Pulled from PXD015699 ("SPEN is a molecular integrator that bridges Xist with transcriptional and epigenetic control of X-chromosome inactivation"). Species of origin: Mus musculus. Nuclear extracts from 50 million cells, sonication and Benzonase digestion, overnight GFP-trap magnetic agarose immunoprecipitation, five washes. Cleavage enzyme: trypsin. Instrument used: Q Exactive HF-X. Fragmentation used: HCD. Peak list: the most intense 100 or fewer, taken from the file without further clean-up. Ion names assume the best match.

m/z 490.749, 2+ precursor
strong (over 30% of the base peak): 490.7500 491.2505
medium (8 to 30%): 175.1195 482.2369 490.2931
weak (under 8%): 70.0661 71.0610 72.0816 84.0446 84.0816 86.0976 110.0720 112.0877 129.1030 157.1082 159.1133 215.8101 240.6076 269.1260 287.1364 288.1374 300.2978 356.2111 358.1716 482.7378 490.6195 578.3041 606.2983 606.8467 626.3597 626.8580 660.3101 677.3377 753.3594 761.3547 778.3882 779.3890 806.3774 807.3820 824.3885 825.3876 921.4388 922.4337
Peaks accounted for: 84.0446 imm. E-H2O | 112.0877 imm. R-NH3 | 157.1082 y1-H2O | 175.1195 y1 | 287.1364 y2-NH3 | 356.2111 b3 | 358.1716 y3-NH3 | 482.2369 precursor-NH3^2+ | 482.7378 precursor-NH3^2+ iso1 | 490.7500 precursor^2+ | 491.2505 precursor^2+ iso1 | 578.3041 a5 | 606.2983 b5 | 660.3101 b6-NH3 | 677.3377 b6 | 753.3594 y6 | 778.3882 a7 | 779.3890 a7 iso1 | 806.3774 b7 | 807.3820 b7 iso1 | 824.3885 y7 | 825.3876 y7 iso1
Assignment: RAQSYAER
Match probability: 99%
Modifications: none
Molecular formula: C40H65N15O14
Theoretical neutral mass: 979.4835 Da
Intensity explained: 80%
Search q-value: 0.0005
Residues whose order the peaks leave open: S4-Y5